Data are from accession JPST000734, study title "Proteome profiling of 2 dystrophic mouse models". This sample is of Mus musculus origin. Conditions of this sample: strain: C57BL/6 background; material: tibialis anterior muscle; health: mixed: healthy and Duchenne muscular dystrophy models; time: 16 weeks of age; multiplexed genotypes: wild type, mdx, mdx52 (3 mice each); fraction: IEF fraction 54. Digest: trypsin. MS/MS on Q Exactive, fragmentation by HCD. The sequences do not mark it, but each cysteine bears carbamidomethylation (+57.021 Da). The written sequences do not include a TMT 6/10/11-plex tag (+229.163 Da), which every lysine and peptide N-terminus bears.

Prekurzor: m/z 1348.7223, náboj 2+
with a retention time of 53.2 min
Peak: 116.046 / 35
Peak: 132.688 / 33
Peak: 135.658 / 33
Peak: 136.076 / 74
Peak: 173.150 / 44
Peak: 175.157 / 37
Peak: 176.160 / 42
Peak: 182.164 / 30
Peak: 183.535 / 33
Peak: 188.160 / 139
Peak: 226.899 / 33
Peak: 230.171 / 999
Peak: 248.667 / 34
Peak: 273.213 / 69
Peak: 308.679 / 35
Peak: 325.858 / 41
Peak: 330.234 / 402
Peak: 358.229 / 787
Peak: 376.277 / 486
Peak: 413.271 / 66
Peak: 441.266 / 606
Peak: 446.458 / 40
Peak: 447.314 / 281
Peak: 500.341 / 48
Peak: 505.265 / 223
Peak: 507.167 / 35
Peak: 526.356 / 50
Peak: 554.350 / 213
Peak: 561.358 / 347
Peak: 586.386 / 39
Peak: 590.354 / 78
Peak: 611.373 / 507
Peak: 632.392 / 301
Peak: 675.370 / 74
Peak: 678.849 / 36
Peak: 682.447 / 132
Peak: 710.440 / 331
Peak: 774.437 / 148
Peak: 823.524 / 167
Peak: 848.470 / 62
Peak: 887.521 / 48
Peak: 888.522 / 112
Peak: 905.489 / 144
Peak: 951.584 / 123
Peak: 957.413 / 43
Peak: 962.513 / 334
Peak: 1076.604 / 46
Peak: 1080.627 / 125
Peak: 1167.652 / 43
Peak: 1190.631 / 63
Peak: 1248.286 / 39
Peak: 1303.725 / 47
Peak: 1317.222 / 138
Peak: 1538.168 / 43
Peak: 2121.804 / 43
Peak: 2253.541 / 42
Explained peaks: Y immonium = 136.08; cleaved tag = 230.17; a1 = 330.23; b1 = 358.23; y1 = 376.28; b2-CH4SO = 441.27; y2 = 447.31; b2 = 505.27; b3-CH4SO = 554.35; y3 = 561.36; a3 = 590.35; b4-CH4SO = 611.37; y4 = 632.39; b4 = 675.37; b5-CH4SO = 710.44; b5 = 774.44; b6-CH4SO = 823.52; y6 = 848.47; b6 = 887.52; y7 = 905.49; b7-CH4SO = 951.58; y8 = 962.51; b8-CH4SO = 1080.63; b9-CH4SO = 1167.65
Rank 1: QM[Oxidation]IGVLQESYLNLGGSEANAK, 0.99
Elemental formula: C111[13C]8H196N28[15N]2O38S | Theoretical neutral mass: 2695.4257 Da | Share of listed intensity explained: 80% | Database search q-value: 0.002 | Source protein: Transcription termination factor 2, mitochondrial (Mterf2, Q8BKY8) | Location: 186-206 | Protein's organism: Mus musculus | Observed mass: 2695.430 Da | Order not fixed by the main ion series: I3-G4, Q7-L13, S16-E17